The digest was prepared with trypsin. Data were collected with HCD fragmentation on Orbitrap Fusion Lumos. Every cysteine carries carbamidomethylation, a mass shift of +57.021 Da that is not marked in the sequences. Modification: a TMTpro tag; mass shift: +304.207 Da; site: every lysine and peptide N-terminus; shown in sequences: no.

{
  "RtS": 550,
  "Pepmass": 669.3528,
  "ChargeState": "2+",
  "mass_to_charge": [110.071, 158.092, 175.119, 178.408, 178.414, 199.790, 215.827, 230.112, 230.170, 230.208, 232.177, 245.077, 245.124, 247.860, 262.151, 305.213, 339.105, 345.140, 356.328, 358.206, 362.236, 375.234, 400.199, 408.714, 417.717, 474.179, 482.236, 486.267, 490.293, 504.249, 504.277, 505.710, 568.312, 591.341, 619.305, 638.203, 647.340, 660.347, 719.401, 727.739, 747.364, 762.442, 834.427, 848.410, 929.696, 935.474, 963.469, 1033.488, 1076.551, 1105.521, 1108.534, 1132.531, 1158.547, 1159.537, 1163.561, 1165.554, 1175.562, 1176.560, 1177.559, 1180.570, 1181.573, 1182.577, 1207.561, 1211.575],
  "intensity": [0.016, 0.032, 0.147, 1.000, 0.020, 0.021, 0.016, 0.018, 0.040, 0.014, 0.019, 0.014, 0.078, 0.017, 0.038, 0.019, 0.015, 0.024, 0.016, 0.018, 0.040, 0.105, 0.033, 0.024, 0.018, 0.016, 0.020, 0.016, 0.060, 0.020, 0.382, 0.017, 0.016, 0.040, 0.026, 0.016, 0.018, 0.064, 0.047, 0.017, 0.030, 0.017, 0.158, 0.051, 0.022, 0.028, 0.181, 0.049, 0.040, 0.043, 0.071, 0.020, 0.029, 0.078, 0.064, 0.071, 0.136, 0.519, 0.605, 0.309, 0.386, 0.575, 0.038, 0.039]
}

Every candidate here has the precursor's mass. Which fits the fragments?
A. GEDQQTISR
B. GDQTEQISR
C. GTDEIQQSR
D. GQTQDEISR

The answer is D. How many b and y ions does each candidate match? 6 for A, 6 for B, 4 for C and 14 for D.

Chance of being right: 99%
Assignments: y1-NH3 158.092 | y1 175.119 | y2-NH3 245.124 | y2 262.151 | intact tag 305.213 | TQD internal 345.140 | y3-NH3 358.206 | b1 362.236 | y3 375.234 | TQDE internal 474.179 | y4-H2O 486.267 | b2 490.293 | y4 504.277 | b3 591.341 | y5 619.305 | parent-H2O++ 660.347 | b4 719.401 | y6 747.364 | b5 834.427 | y7 848.410 | a6 935.474 | b6 963.469 | b7 1076.551